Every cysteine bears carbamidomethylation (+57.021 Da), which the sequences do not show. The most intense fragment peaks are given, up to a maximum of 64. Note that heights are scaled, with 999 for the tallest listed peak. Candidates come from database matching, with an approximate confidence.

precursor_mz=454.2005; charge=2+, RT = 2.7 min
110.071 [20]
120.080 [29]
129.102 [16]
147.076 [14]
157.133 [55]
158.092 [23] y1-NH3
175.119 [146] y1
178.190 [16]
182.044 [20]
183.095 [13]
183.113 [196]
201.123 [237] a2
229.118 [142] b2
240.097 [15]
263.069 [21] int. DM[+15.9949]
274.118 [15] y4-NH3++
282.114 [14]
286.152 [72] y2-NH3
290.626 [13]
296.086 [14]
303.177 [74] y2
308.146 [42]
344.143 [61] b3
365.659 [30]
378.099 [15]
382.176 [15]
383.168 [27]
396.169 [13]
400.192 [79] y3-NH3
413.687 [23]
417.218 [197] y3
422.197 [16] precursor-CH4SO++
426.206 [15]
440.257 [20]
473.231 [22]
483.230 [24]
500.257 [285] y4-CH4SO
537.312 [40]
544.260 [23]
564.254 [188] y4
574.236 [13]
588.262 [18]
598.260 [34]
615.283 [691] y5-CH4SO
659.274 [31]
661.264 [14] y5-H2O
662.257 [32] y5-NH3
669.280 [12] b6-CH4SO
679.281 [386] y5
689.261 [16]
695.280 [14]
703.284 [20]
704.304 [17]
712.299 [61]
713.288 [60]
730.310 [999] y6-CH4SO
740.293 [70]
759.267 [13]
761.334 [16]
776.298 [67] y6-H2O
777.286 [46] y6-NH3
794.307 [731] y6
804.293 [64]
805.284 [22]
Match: LDDM[+15.9949]NQR (0.99)
Molecular formula: C34H58N12O15S | Calculated mass: 906.3865 Da | Mass error: -0.1 ppm | Backbone bonds with an ion: 6 of 6 | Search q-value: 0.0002 | Observed mass: 906.386 Da

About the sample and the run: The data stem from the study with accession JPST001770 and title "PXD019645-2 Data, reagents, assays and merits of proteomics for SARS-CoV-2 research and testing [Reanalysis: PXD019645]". Enzymatic digestion was performed using trypsin. MS instrument: Orbitrap Fusion Lumos.